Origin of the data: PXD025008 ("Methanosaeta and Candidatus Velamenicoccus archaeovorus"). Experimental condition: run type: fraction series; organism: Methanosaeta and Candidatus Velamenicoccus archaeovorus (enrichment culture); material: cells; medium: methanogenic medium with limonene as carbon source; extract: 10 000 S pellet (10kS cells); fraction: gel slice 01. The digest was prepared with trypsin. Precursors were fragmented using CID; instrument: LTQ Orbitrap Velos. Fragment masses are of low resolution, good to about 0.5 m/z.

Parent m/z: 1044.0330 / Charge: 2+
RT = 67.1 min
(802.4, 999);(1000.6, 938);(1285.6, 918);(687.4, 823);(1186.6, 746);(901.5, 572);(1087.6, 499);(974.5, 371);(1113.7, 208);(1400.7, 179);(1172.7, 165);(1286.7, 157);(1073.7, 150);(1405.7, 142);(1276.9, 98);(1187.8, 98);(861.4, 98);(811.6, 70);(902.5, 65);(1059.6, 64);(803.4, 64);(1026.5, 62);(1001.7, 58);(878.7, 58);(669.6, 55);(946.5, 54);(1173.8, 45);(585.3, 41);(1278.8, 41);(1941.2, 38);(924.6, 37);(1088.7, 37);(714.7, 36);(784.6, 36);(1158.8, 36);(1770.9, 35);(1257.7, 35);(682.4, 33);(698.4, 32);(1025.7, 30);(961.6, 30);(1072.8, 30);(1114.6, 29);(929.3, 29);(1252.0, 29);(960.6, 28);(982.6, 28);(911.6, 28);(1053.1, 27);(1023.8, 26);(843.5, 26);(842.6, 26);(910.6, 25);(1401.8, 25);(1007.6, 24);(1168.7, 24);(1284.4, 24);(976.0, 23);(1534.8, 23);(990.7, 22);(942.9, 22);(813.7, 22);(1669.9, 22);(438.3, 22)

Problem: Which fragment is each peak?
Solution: y7 at 687.4, y8 +D at 802.4, y9 +V at 901.5, y10 +V at 1000.6, y11 +I at 1113.7, y12 +Y at 1276.9, y13 +E at 1405.7, y14 +E at 1534.8, b5 at 682.4, b7 +EY at 974.5, b8 +I at 1087.6, b9 +V at 1186.6, b10 +V at 1285.6, b11 +D at 1400.7, b14 +PGD at 1669.9, b15 +T at 1770.9, y10-H2O at 982.6, b9-H2O at 1168.7, a7 at 946.5, a8 at 1059.6, a10 at 1257.7, y8 isotope at 803.4, y9 isotope at 902.5, y10 isotope at 1001.7, b8 isotope at 1088.7, y11 isotope at 1114.6, b10 isotope at 1286.7, b11 isotope at 1401.8

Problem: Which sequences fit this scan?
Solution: IIYYEEYIVVDPGDTGLK, 0.99

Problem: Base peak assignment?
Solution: Peak at m/z 802.4, assigned y8: the last 8 residues (DPGDTGLK), charge 1+.

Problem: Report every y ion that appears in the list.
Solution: y7, y8, y9, y10, y11, y12, y13 and y14.

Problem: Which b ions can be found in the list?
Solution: b5, b7, b8, b9, b10, b11, b14 and b15.

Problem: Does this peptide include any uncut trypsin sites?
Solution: Missed sites: 0.